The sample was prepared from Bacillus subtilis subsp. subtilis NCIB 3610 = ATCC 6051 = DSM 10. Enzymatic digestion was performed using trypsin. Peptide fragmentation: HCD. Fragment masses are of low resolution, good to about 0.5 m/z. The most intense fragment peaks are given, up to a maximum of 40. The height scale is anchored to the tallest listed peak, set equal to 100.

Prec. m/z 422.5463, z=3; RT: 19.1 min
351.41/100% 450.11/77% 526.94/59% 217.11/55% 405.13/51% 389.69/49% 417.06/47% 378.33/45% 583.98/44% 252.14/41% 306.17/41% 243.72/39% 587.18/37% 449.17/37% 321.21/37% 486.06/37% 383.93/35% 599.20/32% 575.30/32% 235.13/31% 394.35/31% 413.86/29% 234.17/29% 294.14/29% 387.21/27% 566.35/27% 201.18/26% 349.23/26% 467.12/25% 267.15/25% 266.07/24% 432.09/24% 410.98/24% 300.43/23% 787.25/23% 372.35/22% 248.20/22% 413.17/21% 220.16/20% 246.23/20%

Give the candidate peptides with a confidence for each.
VNHQSLHESSK
Match probability: 99%
Lower-ranked matches: n/a

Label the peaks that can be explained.
y2+ +SK (234.17), y3+ +S (321.21), y4+ +E (450.11), y5+ +H (587.18), y5++ (294.14), y7+ +SL (787.25), y7++ (394.35), y8+++ +Q (306.17), y9++ +H (526.94), y10++ +N (583.98), y10+++ (389.69), b5+ (566.35)

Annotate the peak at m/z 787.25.
mz=787.25; ion=y7+; description=the last 7 residues (SLHESSK), charge 1+

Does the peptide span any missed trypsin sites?
The peptide contains none.

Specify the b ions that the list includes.
b5.

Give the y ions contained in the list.
y2, y3, y4, y5, y7, y8, y9 and y10.